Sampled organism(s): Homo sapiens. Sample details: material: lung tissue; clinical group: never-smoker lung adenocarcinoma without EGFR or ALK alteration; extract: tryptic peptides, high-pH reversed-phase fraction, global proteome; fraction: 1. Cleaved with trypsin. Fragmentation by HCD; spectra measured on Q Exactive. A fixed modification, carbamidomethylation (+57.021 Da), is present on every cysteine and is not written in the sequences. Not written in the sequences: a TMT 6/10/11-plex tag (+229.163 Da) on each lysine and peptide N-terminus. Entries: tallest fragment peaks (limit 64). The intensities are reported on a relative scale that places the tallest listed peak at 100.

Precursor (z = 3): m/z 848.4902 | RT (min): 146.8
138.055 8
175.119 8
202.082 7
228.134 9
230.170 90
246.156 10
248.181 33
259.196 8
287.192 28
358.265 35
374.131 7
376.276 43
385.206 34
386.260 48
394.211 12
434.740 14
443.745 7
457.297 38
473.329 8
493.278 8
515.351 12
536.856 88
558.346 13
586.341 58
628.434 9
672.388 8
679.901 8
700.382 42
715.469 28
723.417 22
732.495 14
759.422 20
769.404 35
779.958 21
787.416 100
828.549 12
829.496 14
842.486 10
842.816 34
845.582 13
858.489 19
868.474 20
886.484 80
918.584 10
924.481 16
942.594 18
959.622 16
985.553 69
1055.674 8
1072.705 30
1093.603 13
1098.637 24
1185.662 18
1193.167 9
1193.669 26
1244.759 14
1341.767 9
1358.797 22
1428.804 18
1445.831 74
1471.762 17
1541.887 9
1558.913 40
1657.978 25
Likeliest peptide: GVAENSVVISNGDINLSLRK
How sure: firm, 99%
Mods: only the fixed ones
Monoisotopic mass: 2542.4484 Da
Intensity explained: 87%
Protein match: Coilin (COIL, P38432)
Location: 89-108
Organism: Homo sapiens
Assigned peaks:
- int. NS, 202.082
- int. IN, 228.134
- tag ion, 230.170
- a1, 259.196
- b1, 287.192
- a2, 358.265
- int. SNGD, 374.131
- y1, 376.276
- b2, 386.260
- b3, 457.297
- y2-NH3, 515.351
- y7++, 536.856
- a4, 558.346
- b4, 586.341
- y3-NH3, 628.434
- a5, 672.388
- y10++, 679.901
- b5, 700.382
- y4-NH3, 715.469
- y11++, 723.417
- y4, 732.495
- a6, 759.422
- b6-H2O, 769.404
- y12++, 779.958
- b6, 787.416
- y5-NH3, 828.549
- y13++, 829.496
- precursor-H2O+++, 842.486
- precursor-NH3+++, 842.816
- y5, 845.582
- a7, 858.489
- b7-H2O, 868.474
- b7, 886.484
- y6-NH3, 942.594
- y6, 959.622
- b8, 985.553
- y7-NH3, 1055.674
- y7, 1072.705
- b9, 1098.637
- b10, 1185.662
- y9, 1244.759
- y10-NH3, 1341.767
- y10, 1358.797
- y11-NH3, 1428.804
- y11, 1445.831
- b13, 1471.762
- y12-NH3, 1541.887
- y12, 1558.913
- y13, 1657.978